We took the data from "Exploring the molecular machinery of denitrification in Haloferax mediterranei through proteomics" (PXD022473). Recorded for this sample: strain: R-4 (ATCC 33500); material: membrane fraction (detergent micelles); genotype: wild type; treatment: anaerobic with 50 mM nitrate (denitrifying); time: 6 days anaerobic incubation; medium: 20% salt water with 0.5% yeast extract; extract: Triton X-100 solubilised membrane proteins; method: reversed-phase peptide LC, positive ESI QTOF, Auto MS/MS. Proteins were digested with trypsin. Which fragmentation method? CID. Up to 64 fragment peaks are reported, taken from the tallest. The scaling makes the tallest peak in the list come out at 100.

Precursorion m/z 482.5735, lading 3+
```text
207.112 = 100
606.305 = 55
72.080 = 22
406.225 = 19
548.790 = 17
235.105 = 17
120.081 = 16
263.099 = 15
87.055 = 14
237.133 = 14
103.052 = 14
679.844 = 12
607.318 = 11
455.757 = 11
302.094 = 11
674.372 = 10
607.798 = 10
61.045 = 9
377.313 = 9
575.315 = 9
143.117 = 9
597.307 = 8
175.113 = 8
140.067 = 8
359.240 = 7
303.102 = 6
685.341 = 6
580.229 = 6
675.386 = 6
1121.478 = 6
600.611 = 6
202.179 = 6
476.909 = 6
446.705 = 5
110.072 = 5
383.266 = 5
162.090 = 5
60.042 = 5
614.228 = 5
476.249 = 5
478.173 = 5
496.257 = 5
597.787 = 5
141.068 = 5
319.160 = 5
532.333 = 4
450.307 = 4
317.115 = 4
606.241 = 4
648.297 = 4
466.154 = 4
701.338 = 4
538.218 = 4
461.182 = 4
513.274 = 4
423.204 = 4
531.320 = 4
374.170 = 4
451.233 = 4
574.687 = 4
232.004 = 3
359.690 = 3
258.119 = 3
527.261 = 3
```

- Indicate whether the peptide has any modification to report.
  No, none to report.

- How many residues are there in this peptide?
  It contains 13 residues.

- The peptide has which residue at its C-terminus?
  Arginine, R.

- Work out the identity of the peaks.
  359.240 = y(3), 575.315 = y(5), 674.372 = y(6), 406.225 = y(7)²⁺, 455.757 = y(8)²⁺, 513.274 = y(9)²⁺, 548.790 = y(10)²⁺, 606.305 = y(11)²⁺, 679.844 = y(12)²⁺, 235.105 = b(2), 597.307 = y(11)-H2O²⁺, 597.787 = y(11)-NH3²⁺, 207.112 = a(2), 237.133 = internal VH, 451.233 = internal DVHV, 72.080 = immonium V, 110.072 = immonium H, 120.081 = immonium F

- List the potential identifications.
  SFDADVHVTDAIR
Match confidence: 99%

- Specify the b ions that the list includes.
  b2.

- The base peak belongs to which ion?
  You are looking at a(2) at m/z 207.112, which corresponds to the first 2 residues (SF), charge 1+, minus CO.